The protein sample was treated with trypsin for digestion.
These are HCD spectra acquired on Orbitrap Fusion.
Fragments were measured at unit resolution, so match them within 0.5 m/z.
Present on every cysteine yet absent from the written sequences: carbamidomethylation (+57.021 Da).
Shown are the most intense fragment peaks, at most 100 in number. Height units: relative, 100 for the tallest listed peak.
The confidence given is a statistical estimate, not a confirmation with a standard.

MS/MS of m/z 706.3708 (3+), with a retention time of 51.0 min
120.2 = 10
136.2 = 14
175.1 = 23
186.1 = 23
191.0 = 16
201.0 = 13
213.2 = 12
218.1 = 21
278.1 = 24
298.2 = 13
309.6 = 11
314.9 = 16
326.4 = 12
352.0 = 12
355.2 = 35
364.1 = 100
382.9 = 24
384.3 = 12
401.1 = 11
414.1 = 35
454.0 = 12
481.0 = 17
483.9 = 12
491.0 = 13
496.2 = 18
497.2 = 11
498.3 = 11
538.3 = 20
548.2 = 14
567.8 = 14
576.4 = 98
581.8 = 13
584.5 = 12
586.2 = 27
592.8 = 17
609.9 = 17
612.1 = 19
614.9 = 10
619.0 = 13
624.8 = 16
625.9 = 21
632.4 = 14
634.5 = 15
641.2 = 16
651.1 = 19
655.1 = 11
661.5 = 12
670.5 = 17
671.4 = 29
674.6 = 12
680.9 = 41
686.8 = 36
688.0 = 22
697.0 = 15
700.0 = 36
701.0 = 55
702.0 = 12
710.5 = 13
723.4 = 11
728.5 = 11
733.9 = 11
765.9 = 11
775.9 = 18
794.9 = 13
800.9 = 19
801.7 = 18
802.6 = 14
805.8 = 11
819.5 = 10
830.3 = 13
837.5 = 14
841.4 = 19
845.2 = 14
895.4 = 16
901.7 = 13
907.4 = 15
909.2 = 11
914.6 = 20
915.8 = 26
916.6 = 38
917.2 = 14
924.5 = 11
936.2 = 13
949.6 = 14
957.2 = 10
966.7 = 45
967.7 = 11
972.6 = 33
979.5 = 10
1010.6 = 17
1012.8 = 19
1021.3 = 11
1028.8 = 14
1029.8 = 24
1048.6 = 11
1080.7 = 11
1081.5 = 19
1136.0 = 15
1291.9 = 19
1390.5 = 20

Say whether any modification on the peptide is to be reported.
No, there is none to report.

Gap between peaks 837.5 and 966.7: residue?
The gap amounts to 129.2; the matching residue is glutamate (E) at residue mass 129.0.

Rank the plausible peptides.
RLERGDVPLDESVAIYER, 0.99

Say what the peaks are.
Y immonium 136.2
y1 175.1
y5(2+) 326.4
b6(2+) 364.1
b7(2+) 414.1
b4-NH3 538.3
b10(2+) 576.4
b13(2+) 733.9
y7 837.5
b16(2+) 907.4
y16(2+) 924.5
y8 966.7
y8 13C 967.7
y9 1081.5
y12 1390.5